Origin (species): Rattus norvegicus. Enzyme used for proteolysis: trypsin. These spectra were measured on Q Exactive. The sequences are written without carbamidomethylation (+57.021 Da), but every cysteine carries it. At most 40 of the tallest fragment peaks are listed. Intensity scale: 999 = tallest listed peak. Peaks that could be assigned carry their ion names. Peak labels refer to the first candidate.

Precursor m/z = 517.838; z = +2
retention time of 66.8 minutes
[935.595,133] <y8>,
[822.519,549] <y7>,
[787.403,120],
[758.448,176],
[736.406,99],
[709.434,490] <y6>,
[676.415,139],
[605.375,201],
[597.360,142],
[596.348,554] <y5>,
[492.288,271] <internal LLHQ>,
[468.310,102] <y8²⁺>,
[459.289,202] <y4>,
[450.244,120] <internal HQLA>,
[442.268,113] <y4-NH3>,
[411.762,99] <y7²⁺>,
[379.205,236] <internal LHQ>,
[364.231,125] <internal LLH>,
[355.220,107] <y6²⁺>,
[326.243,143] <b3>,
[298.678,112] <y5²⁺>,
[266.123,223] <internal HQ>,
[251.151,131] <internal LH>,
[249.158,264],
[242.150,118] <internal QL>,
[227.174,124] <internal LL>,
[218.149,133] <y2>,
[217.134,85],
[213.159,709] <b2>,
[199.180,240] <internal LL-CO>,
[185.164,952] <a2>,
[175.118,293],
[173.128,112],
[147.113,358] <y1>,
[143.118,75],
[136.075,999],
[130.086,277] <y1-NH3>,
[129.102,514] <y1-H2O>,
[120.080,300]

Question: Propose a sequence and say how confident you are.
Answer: VLLLHQLAK
P(correct): 0.99

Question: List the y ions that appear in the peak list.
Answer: y1, y2, y4, y5, y6, y7 and y8.